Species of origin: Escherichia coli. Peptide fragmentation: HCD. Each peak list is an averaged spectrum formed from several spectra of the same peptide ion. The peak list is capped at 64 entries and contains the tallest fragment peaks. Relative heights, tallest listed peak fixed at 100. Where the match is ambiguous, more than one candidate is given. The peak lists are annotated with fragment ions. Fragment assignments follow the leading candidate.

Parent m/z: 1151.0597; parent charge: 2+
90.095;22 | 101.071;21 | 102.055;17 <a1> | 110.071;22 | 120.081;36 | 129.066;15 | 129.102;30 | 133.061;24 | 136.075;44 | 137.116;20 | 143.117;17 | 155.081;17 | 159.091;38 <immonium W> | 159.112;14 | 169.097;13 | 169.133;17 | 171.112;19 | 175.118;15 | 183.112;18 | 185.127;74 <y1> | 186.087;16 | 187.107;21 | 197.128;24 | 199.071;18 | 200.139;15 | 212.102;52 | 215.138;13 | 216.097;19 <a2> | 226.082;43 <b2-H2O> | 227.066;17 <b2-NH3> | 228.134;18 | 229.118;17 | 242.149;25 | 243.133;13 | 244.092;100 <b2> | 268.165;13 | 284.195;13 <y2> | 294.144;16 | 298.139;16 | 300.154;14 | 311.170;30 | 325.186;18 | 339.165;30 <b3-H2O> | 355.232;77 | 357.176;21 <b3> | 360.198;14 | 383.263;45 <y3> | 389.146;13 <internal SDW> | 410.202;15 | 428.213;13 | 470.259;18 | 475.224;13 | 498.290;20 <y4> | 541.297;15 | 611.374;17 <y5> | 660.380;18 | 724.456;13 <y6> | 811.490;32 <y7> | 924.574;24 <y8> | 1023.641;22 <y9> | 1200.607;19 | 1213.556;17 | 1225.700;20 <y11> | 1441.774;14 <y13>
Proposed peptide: ENLSDWDTDSDVLSLLDVVR[+10.0083] [99%]
Elemental formula: C92[13C]6H155N21[15N]4O38
Matched intensity: 39%
Bond coverage: 13 of 19
Protein: NAD-dependent malic enzyme (maeA, P26616)
Order not fixed by the main ion series: E1-N2, S4-D7, T8-D9, S10-D11